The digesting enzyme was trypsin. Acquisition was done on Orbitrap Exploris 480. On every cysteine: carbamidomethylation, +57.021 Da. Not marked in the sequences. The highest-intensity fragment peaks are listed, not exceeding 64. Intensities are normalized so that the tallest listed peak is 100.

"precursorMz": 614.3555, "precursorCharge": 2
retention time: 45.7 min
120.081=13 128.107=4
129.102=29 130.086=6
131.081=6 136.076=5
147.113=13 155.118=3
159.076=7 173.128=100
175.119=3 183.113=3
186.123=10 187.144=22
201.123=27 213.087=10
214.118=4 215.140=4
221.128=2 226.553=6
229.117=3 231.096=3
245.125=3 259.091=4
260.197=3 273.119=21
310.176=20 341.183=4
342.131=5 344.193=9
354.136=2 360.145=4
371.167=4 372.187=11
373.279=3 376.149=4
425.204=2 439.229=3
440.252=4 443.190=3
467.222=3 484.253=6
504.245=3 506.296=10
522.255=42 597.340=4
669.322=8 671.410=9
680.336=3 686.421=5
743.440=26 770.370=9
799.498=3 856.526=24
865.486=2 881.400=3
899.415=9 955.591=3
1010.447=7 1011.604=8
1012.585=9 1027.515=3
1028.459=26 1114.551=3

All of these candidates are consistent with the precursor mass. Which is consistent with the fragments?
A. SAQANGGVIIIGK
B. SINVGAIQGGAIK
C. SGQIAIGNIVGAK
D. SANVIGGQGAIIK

(D)
Matching b and y ions: 2 for A, 4 for B, 3 for C and 10 for D.

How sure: 0.99
Peak assignments: 129.102 = y(1)-H2O; 743.440 = y(8); 856.526 = y(9); 273.119 = b(3); 147.113 = y(1); 372.187 = b(4); 344.193 = a(4); 159.076 = b(2); 130.086 = y(1)-NH3; 131.081 = a(2); 686.421 = y(7); 955.591 = y(10); 260.197 = y(2); 373.279 = y(3); 245.125 = a(3)